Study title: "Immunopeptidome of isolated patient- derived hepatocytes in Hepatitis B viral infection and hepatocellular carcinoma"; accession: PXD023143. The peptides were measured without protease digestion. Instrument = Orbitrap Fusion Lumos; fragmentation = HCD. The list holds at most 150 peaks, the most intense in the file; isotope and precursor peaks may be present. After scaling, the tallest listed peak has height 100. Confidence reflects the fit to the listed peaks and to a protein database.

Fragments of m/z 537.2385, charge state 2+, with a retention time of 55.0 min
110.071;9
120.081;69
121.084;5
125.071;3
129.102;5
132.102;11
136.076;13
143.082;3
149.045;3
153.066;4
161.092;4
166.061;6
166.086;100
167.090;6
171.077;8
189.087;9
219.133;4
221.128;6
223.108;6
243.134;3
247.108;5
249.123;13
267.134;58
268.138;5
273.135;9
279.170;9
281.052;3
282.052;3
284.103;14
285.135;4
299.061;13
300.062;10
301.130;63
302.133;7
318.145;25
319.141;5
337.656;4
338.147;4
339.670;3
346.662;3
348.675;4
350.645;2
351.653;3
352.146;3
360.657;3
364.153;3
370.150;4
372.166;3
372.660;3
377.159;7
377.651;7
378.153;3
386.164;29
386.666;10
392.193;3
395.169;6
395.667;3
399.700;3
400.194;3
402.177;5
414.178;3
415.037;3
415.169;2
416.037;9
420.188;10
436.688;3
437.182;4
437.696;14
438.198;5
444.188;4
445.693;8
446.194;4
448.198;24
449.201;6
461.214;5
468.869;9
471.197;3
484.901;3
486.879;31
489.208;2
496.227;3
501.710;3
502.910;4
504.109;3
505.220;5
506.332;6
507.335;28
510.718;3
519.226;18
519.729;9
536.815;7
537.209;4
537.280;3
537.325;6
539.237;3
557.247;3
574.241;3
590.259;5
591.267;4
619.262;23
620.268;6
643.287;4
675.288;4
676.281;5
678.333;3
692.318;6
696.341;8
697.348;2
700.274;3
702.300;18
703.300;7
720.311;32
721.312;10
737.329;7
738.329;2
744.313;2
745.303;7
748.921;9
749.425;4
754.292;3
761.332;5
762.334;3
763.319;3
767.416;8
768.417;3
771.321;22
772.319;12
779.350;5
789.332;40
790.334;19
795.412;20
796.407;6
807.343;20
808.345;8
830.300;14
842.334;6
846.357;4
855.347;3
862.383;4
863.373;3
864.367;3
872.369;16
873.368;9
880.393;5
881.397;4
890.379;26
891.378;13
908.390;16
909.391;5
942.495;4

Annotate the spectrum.
166.086 y1 +F
267.134 y2 +T
301.130 b2 +YH
448.198 b3 +F
505.220 b4 +G
619.262 b5 +N
720.311 b6 +T
360.657 b6++
807.343 b7 +S
908.390 b8 +T
249.123 y2-H2O
702.300 b6-H2O
351.653 b6-H2O++
352.146 b6-NH3++
789.332 b7-H2O
395.169 b7-H2O++
890.379 b8-H2O
445.693 b8-H2O++
273.135 a2
591.267 a5
692.318 a6
779.350 a7
880.393 a8
161.092 int. TS-CO
171.077 int. TS-H2O
189.087 int. TS
285.135 int. HF
319.141 int. FGN
420.188 int. FGNT
110.071 Imm-H
120.081 Imm-F
136.076 Imm-Y
121.084 Imm-F M+1
167.090 y1 M+1
268.138 y2 M+1
302.133 b2 M+1
395.667 b7-H2O++ M+1
446.194 b8-H2O++ M+1
449.201 b3 M+1
620.268 b5 M+1
703.300 b6-H2O M+1
721.312 b6 M+1
790.334 b7-H2O M+1
808.345 b7 M+1
881.397 a8 M+1
891.378 b8-H2O M+1
909.391 b8 M+1

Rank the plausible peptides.
YHFGNTSTF
Confidence in the match: 99%

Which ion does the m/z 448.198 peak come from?
The peak at m/z 448.198 comes from b3, that is, the first 3 residues (YHF), charge 1+.